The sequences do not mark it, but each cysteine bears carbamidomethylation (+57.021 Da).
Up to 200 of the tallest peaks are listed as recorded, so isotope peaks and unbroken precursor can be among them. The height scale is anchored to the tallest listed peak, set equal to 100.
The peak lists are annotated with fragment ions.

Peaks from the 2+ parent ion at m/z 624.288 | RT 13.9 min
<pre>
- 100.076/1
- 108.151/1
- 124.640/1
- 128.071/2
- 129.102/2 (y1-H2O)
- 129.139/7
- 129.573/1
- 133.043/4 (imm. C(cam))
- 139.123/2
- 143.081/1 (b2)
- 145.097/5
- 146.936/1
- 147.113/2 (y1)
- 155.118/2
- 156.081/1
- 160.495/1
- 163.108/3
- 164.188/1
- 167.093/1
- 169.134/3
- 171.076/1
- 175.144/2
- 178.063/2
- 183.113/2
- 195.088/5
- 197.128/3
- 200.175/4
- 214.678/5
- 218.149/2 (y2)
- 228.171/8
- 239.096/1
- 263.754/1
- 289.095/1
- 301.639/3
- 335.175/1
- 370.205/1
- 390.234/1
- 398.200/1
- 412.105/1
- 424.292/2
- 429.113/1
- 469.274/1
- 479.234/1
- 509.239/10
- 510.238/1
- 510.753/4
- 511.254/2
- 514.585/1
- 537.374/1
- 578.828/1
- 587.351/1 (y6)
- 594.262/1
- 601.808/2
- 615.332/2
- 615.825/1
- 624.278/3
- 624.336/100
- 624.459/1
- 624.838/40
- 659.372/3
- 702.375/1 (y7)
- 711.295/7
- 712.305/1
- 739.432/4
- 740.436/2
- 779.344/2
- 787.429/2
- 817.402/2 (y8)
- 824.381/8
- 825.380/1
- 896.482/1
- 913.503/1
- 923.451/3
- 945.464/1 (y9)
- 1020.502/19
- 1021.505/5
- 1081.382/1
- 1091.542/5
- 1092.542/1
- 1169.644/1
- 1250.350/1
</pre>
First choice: AACQDDGAQIAK
Probability: 90%
Alternative assignments: none close
Modifications: only the fixed ones | Chemical formula: C49H82N16O20S | Calculated mass: 1246.5612 Da | Intensity explained: 5% | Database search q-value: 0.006 | Neutral mass: 1246.561 Da | Order not shown by the fragments: G7-I10

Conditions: This sample is of Xenopus laevis origin. The sample: material: calvaria bone (frontoparietal); time: stage NF60 (metamorphic tadpole). Enzymatic digestion was performed using trypsin. Fragmentation was carried out by HCD, with Q Exactive HF-X as the instrument.